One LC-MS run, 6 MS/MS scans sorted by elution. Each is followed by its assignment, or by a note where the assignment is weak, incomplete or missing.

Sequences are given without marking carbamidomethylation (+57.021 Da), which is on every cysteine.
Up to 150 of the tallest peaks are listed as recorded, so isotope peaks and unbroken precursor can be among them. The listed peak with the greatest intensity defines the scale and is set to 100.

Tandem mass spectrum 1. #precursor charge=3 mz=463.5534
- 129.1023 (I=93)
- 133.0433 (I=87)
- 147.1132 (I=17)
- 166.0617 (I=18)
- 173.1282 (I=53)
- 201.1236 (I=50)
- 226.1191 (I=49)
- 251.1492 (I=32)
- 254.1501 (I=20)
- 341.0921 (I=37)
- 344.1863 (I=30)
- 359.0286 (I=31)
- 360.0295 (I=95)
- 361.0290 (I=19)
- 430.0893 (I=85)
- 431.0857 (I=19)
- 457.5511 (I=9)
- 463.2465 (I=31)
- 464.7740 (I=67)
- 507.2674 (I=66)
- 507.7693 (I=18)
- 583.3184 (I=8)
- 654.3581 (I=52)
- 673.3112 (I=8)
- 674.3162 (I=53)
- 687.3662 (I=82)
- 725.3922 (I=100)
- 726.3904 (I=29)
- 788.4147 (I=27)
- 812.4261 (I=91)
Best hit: QSCPQTPDKAEK
Chance of being right: 90%
Also possible: n/a
Molecular formula: C56H93N17O22S; Theoretical neutral mass: 1387.6402 Da; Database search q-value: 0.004; Taxon: Pseudomonas putida
Labelled peaks:
| m/z | ion |
|---|---|
| 147.1132 | y1 |
| 687.3662 | y6 |
| 344.1863 | y6++ |
| 788.4147 | y7 |
| 507.2674 | y9++ |
| 129.1023 | y1-H2O |
| 457.5511 | precursor-H2O+++ |
| 133.0433 | immonium C(cam) |
| 507.7693 | y9++ iso1 |

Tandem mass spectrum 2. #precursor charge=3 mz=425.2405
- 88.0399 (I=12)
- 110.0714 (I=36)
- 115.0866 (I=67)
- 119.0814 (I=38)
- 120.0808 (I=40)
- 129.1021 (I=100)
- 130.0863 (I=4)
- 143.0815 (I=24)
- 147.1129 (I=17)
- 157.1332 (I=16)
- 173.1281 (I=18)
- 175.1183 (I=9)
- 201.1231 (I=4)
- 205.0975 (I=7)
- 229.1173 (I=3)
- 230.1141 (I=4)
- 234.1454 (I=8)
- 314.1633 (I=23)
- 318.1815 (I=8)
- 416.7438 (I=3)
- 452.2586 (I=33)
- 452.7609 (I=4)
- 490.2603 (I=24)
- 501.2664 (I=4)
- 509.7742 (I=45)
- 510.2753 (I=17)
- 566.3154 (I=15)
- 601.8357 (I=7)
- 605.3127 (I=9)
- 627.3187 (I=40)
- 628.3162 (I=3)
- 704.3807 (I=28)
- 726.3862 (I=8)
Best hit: AAIDAKVEELSK
Chance of being right: 90%
Also possible: n/a
Molecular formula: C55H96N14O20; Theoretical neutral mass: 1272.6925 Da; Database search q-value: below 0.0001; Taxon: Pseudomonas putida
Labelled peaks:
| m/z | ion |
|---|---|
| 147.1129 | y1 |
| 234.1454 | y2 |
| 605.3127 | y5 |
| 704.3807 | y6 |
| 416.7438 | y7++ |
| 452.2586 | y8++ |
| 509.7742 | y9++ |
| 566.3154 | y10++ |
| 601.8357 | y11++ |
| 143.0815 | b2 |
| 129.1021 | y1-H2O |
| 130.0863 | y1-NH3 |
| 501.2664 | y9-NH3++ |
| 115.0866 | a2 |
| 173.1281 | internal-LS-CO |
| 201.1231 | internal-LS |
| 229.1173 | internal-ID |
| 88.0399 | immonium D |
| 452.7609 | y8++ iso1 |
| 510.2753 | y9++ iso1 |

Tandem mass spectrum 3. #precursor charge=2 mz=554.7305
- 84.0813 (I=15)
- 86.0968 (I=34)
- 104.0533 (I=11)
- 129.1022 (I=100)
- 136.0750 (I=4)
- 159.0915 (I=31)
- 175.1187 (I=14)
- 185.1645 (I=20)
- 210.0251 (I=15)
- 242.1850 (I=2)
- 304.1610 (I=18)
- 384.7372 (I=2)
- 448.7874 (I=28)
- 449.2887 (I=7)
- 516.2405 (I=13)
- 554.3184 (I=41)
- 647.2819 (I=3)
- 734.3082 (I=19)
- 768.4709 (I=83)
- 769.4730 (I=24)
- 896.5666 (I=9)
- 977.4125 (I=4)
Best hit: MGWSMPDER
Chance of being right: 99%
Also possible: n/a
Molecular formula: C46H69N13O15S2; Theoretical neutral mass: 1107.4478 Da; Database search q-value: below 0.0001; Taxon: Pseudomonas putida
Labelled peaks:
| m/z | ion |
|---|---|
| 175.1187 | y1 |
| 304.1610 | y2 |
| 516.2405 | y4 |
| 647.2819 | y5 |
| 734.3082 | y6 |
| 977.4125 | y8 |
| 104.0533 | immonium M |
| 159.0915 | immonium W |

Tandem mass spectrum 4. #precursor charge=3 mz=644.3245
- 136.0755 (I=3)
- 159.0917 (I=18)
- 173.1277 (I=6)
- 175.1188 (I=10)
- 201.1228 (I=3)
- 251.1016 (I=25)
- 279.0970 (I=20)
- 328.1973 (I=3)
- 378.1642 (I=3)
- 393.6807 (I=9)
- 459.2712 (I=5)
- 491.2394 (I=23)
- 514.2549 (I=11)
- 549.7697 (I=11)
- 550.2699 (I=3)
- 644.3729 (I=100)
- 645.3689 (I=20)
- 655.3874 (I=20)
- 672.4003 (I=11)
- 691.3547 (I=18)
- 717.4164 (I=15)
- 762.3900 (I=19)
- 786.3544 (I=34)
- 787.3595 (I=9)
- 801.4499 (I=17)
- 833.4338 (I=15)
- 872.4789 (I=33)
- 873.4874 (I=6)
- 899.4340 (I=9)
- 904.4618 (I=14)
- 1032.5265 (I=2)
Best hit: RPSAMNELQAAASLGQMR
Chance of being right: 45%
Also possible: RPSAMNELQAAASIGQMR 45%
The I/L forms fit the peaks equally well.
Labelled peaks for the leading candidate:
| m/z | ion |
|---|---|
| 175.1188 | y1 |
| 491.2394 | y4 |
| 691.3547 | y6 |
| 762.3900 | y7 |
| 833.4338 | y8 |
| 904.4618 | y9 |
| 1032.5265 | y10 |
| 786.3544 | b7 |
| 393.6807 | b7++ |
| 899.4340 | b8 |
| 514.2549 | b9++ |
| 549.7697 | b10++ |
| 173.1277 | internal-SL-CO |
| 201.1228 | internal-SL |
| 550.2699 | b10++ iso1 |
| 787.3595 | b7 iso1 |

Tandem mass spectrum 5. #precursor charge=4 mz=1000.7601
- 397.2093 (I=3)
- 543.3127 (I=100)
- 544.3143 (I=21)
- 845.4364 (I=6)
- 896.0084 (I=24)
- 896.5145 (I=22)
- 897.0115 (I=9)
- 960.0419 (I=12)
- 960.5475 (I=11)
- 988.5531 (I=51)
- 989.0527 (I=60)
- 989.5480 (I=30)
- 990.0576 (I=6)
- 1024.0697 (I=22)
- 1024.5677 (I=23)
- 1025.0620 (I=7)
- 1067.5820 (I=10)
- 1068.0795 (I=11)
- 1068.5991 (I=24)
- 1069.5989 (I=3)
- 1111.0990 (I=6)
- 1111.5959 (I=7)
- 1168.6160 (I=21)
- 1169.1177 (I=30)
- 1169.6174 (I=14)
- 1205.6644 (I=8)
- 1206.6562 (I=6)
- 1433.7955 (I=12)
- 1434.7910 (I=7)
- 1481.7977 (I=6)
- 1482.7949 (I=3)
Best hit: AVSIDYTLTNDAGETIDSSAGGAPLVYLHGAGNIIPGLEK
Chance of being right: 90%
Also possible: n/a
Molecular formula: C176H279N45O61; Theoretical neutral mass: 3999.0113 Da; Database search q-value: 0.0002; Taxon: Pseudomonas putida
Labelled peaks:
| m/z | ion |
|---|---|
| 543.3127 | y5 |
| 1068.5991 | y11 |
| 1205.6644 | y12 |
| 1481.7977 | y14 |
| 896.0084 | y17++ |
| 960.0419 | y19++ |
| 988.5531 | y20++ |
| 1024.0697 | y21++ |
| 1067.5820 | y22++ |
| 1111.0990 | y23++ |
| 1168.6160 | y24++ |
| 845.4364 | b8-H2O |
| 397.2093 | internal-PGLE |
| 544.3143 | y5 iso1 |
| 896.5145 | y17++ iso1 |
| 897.0115 | y17++ iso2 |
| 960.5475 | y19++ iso1 |
| 989.0527 | y20++ iso1 |
| 989.5480 | y20++ iso2 |
| 990.0576 | y20++ iso3 |
| 1024.5677 | y21++ iso1 |
| 1025.0620 | y21++ iso2 |
| 1068.0795 | y22++ iso1 |
| 1069.5989 | y11 iso1 |
| 1111.5959 | y23++ iso1 |
| 1169.1177 | y24++ iso1 |
| 1169.6174 | y24++ iso2 |
| 1482.7949 | y14 iso1 |

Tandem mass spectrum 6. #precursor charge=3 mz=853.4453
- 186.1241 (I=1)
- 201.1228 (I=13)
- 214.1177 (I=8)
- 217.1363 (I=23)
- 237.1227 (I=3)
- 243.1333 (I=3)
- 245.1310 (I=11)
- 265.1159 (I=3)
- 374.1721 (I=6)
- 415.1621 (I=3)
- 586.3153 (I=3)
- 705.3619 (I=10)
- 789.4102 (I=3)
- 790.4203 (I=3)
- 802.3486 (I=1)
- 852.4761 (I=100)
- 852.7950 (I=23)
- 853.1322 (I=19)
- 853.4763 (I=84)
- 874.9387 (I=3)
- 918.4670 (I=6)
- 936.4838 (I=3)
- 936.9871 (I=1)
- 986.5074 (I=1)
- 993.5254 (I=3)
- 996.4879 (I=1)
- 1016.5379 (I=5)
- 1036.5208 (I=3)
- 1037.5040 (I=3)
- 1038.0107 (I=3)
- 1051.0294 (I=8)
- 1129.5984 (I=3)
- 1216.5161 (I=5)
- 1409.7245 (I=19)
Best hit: MLELSIYEGIPHLLCPVVTDMK
Chance of being right: 90%
Also possible: n/a
Molecular formula: C115H188N26O33S3; Theoretical neutral mass: 2557.2994 Da; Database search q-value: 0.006; Taxon: Pseudomonas putida
Labelled peaks:
| m/z | ion |
|---|---|
| 789.4102 | y7 |
| 1409.7245 | y12 |
| 705.3619 | y12++ |
| 936.4838 | y16++ |
| 245.1310 | b2 |
| 374.1721 | b3 |
| 1036.5208 | b9 |
| 217.1363 | a2 |
| 201.1228 | internal-LS |
| 243.1333 | internal-LE |
| 790.4203 | y7 iso1 |
| 936.9871 | y16++ iso1 |

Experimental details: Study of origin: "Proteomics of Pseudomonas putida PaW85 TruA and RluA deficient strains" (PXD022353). Origin (species): Pseudomonas putida KT2440. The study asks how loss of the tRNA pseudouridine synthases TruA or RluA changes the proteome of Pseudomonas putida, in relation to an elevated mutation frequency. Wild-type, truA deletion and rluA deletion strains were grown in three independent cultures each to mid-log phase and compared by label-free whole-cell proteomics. Sample details: strain: PaW85 (KT2440 isogenic); material: whole cells; genotype: wild type; medium: M9 glucose + casamino acids; time: mid-log phase. The proteins underwent trypsin digestion. The instrument was LTQ Orbitrap XL.